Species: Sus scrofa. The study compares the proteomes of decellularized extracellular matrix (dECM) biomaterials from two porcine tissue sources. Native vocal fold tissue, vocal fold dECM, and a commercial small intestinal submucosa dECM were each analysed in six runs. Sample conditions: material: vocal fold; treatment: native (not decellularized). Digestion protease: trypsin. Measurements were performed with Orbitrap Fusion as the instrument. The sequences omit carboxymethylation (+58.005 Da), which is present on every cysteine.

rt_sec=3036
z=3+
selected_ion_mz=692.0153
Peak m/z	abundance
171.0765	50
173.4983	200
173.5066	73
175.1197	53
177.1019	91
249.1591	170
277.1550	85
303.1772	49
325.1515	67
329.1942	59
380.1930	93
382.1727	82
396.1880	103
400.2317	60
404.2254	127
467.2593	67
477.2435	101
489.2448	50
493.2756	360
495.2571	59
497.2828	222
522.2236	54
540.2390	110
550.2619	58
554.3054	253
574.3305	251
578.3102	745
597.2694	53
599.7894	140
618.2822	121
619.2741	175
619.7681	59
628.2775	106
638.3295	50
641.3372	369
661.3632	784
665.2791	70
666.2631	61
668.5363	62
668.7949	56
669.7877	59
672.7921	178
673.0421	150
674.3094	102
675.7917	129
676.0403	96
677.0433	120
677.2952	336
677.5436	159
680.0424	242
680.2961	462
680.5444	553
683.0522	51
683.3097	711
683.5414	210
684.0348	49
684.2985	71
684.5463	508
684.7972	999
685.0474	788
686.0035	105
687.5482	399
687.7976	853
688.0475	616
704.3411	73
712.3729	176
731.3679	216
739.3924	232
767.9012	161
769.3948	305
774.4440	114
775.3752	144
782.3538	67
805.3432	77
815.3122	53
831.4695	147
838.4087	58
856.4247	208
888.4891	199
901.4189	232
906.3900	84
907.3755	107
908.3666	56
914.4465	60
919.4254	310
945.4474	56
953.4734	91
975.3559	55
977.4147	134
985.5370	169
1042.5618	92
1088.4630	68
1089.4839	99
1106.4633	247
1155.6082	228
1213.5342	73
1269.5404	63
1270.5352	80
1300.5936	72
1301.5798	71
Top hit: GSP(+15.99)GPQGPPGAP(+15.99)GPGGISGITGAR
How sure: leaning
Next best: nothing close
Neutral mass: 2073.024 Da
What each peak is: {"y1": 175.1197, "y3": 303.1772, "y4": 404.2254, "y6": 574.3305, "y7": 661.3632, "y8": 774.4440, "y9": 831.4695, "y10": 888.4891, "y11": 985.5370, "y11++": 493.2756, "y12": 1042.5618, "y13": 1155.6082, "y13++": 578.3102, "y17++": 739.3924, "y18++": 767.9012, "b6": 540.2390, "b7": 597.2694, "b11": 919.4254, "b13": 1089.4839, "b16": 1300.5936, "b6-H2O": 522.2236, "b8-NH3": 677.2952, "b11-H2O": 901.4189, "precursor-H2O+++": 686.0035, "internal-P(+15.99)GPG": 325.1515, "internal-PQGP": 380.1930, "internal-P(+15.99)GPGG": 382.1727, "internal-P(+15.99)GPQ": 396.1880, "internal-PQGPP": 477.2435, "internal-P(+15.99)GPGGI": 495.2571, "internal-P(+15.99)GPQGP": 550.2619}